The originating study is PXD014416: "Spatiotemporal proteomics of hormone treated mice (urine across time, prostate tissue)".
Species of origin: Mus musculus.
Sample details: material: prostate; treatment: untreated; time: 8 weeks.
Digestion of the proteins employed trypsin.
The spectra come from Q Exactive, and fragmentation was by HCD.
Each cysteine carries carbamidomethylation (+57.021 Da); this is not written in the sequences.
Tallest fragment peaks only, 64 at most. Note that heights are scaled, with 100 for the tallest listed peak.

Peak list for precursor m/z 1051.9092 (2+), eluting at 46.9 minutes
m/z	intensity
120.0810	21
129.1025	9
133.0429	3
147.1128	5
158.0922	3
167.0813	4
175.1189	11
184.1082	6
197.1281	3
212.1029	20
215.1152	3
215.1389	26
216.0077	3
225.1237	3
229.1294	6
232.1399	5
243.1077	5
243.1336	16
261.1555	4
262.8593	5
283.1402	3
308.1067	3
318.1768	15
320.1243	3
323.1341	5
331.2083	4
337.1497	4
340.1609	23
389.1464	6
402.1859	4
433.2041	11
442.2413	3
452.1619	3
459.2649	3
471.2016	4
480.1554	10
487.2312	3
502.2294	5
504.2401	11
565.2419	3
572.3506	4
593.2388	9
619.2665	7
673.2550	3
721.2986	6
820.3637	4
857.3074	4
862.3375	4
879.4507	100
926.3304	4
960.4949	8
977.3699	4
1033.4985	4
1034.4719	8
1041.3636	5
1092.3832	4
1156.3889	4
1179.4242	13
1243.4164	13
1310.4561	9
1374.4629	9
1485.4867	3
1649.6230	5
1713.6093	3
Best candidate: EIFPNQMSDDCM[Oxidation]DADGNK
Chance of being right: 99%
PTMs: oxidation on M12; Formula: C83H127N23O35S3; Calculated monoisotopic mass: 2101.8027 Da; Explained intensity: 46%; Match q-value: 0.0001
Labelled peaks: 120.08 = F immonium, 129.10 = y1-H2O, 133.04 = C(cam) immonium, 147.11 = y1, 215.14 = a2, 225.12 = b2-H2O, 243.13 = b2, 261.16 = y2, 318.18 = y3, 340.16 = PNQ internal, 433.20 = y4, 471.20 = PNQM internal, 487.23 = FPNQ internal, 504.24 = y5, 619.27 = y6, 857.31 = y15^2, 862.34 = y8-CH4SO, 926.33 = y8, 1041.36 = y9, 1092.38 = y10-CH4SO, 1156.39 = y10, 1179.42 = y11-CH4SO, 1243.42 = y11, 1310.46 = y12-CH4SO, 1374.46 = y12, 1485.49 = y13-NH3, 1649.62 = y15-CH4SO, 1713.61 = y15